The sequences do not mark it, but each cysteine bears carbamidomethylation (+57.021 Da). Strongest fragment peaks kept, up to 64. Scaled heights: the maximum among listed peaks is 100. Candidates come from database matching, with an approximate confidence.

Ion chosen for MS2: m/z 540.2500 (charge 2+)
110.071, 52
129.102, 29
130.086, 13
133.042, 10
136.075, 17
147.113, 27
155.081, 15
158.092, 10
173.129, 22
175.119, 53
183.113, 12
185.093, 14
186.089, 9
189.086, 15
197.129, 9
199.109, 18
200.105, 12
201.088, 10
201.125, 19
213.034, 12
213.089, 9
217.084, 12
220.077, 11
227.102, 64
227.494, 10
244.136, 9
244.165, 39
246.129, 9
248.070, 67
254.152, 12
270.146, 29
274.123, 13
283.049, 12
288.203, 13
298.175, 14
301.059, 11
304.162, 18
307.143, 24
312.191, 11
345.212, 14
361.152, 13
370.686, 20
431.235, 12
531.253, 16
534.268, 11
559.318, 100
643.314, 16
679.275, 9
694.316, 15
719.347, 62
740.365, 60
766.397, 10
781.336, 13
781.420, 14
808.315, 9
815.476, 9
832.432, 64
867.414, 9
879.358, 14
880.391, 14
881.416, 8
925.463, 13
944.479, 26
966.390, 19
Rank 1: SCLCPTVSR
Certainty: 95%
Modifications: only the fixed ones; Elemental formula: C42H74N14O15S2; Calculated monoisotopic mass: 1078.4900 Da; Intensity explained: 30%; Bond coverage: 4 of 8; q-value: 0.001; Protein: Glycerophosphocholine phosphodiesterase GPCPD1 (GPCPD1, A0A3Q1N041)
Fragment ions: 559.318 (y5); 248.070 (b2); 832.432 (y7); 719.347 (y6); 175.119 (y1); 298.175 (int PTV); 361.152 (b3); 220.077 (a2); 133.042 (immonium C(cam)); 158.092 (y1-NH3)

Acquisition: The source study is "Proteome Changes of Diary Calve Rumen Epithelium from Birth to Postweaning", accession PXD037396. Species of origin: Bos taurus. Sample details: strain: Holstein; material: rumen epithelium. Peptides were produced with trypsin as the protease. Precursors were fragmented using HCD; instrument: Q Exactive HF.